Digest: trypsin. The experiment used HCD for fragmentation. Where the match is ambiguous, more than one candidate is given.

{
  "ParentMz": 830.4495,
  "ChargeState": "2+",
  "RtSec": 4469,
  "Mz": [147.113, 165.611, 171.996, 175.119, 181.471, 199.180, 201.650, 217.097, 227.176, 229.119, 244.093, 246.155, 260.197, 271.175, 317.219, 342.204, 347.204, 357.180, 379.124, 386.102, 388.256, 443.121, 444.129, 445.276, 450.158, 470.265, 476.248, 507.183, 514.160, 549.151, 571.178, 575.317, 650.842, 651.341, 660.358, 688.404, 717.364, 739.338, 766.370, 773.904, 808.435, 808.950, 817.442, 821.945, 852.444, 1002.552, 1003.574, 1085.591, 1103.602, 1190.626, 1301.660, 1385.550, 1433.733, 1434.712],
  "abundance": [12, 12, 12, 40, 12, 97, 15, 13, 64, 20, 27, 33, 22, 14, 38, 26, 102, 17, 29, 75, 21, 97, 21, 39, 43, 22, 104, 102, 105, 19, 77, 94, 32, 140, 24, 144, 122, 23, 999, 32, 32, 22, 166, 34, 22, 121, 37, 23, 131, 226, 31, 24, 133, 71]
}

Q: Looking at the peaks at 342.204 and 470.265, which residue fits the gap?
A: Peak-to-peak difference 128.061; matches glutamine (Q), residue mass 128.059.

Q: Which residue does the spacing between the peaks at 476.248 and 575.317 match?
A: Spacing 99.069 -> valine (V), residue mass 99.068.

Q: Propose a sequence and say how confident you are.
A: LLDQSTK(cam)EIVETAR
Confidence: highly likely, 90%

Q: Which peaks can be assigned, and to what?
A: 175.119 [y1] | 199.180 [a2] | 227.176 [b2] | 229.119 [int. LD] | 244.093 [int. DQ] | 246.155 [y2] | 342.204 [b3] | 347.204 [y3] | 357.180 [int. LDQ] | 470.265 [b4] | 476.248 [y4] | 575.317 [y5] | 650.842 [y11-18(2+)] | 651.341 [y11-17(2+)] | 688.404 [y6] | 717.364 [y12(2+)] | 773.904 [y13(2+)] | 817.442 [y7] | 821.945 [p-17(2+)] | 1002.552 [y8] | 1085.591 [b9] | 1103.602 [y9] | 1190.626 [y10] | 1301.660 [y11-17] | 1433.733 [y12]

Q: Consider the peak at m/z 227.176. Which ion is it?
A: The annotation at m/z 227.176 is b2, which stands for the first 2 residues (LL), charge 1+.